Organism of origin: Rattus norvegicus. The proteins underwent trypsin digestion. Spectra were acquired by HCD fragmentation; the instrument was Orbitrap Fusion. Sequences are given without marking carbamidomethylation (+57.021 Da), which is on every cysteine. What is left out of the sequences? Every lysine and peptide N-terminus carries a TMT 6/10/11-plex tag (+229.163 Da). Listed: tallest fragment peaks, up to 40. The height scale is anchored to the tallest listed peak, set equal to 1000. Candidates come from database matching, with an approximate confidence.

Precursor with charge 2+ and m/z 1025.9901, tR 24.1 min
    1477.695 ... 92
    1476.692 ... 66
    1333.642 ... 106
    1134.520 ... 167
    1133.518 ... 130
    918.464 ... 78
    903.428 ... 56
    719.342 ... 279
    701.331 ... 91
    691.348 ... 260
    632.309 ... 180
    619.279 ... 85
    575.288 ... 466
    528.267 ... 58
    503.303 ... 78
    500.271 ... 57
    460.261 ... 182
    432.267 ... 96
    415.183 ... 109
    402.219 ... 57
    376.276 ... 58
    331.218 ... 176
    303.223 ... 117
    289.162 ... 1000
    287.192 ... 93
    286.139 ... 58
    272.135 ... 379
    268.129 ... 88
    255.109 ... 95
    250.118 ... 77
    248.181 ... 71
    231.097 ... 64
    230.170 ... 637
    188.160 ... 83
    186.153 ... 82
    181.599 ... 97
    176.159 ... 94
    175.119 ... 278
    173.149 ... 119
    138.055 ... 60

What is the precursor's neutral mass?
2049.966 Da, i.e. (m/z − 1.00728) × 2.

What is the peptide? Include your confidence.
TEDGSPSTELVSGASDNR
Estimated probability: 0.99
Other contenders: none

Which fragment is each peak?
289.162	y(2)
230.170	whole tag
575.288	b(3)
272.135	y(2)-17
719.342	b(5)
175.119	y(1)
691.348	a(5)
460.261	b(2)
632.309	b(4)
331.218	b(1)
1134.520	b(9) 13C
1133.518	b(9)
303.223	a(1)
415.183	int. PSTE
432.267	a(2)
1477.695	y(15) 13C
701.331	b(5)-18
268.129	int. PST-18
619.279	y(6)
918.464	y(9)
1476.692	y(15)
231.097	int. TE
286.139	int. PST
528.267	int. PSTEL
903.428	b(7)

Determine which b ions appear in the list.
b1, b2, b3, b4, b5, b7 and b9.

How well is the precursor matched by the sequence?
A theoretical m/z of 1025.9900 puts the error at +0.1 ppm.

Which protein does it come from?
Elongator complex protein 2 (Elp2, Q496Z0), residues 69 to 86.

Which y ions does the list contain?
y1, y2, y6, y9 and y15.